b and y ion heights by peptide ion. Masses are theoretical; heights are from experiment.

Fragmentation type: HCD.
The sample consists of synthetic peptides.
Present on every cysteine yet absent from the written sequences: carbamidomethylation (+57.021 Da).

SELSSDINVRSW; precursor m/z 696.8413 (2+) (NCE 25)
205.0972   50 = y1
217.0819   789 = b2
292.1292   120 = y2
330.1660   340 = b3
417.1980   170 = b4
448.2303   340 = y3
488.7460   30 = y8²⁺
504.2300   30 = b5
532.2620   30 = y9²⁺
547.2987   140 = y4
588.8040   350 = y10²⁺
594.7964   20 = b11²⁺
619.2570   100 = b6
653.3253   10 = y11²⁺
661.3416   500 = y5
732.3410   60 = b7
774.4257   270 = y6
889.4526   340 = y7
945.4524   80 = b9
976.4847   619 = y8
1063.5167   999 = y9
1101.5535   120 = b10
1176.6007   350 = y10
1188.5854   40 = b11

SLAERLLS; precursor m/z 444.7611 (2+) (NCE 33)
106.0499   40 = y1
201.1234   160 = b2
219.1339   10 = y2
272.1605   10 = b3
488.3191   50 = y4
557.3042   70 = b5
617.3617   120 = y5
670.3882   110 = b6
688.3988   999 = y6
783.4723   20 = b7
801.4828   20 = y7

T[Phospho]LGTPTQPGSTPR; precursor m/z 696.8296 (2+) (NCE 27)
272.1717   50 = y2
295.1053   50 = b2
373.2194   40 = y3
453.1745   50 = b4
460.2514   30 = y4
470.7460   340 = y9²⁺
521.2698   340 = y10²⁺
614.3256   509 = y6
742.3842   60 = y7
843.4319   60 = y8
940.4847   999 = y9
1041.5323   230 = y10
1098.5538   170 = y11
1211.6378   40 = y12

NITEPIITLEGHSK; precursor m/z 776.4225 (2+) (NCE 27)
147.1128   20 = y1
228.1343   509 = b2
234.1448   20 = y2
329.1819   110 = b3
371.2037   10 = y3
428.2252   60 = y4
458.2245   100 = b4
547.8138   310 = y10²⁺
557.2678   50 = y5
612.3351   30 = y11²⁺
662.8590   150 = y12²⁺
668.3614   20 = b6
670.3519   50 = y6
771.3995   140 = y7
781.4454   20 = b7
884.4836   120 = y8
997.5677   40 = y9
1094.6205   999 = y10
1223.6631   180 = y11
1324.7107   440 = y12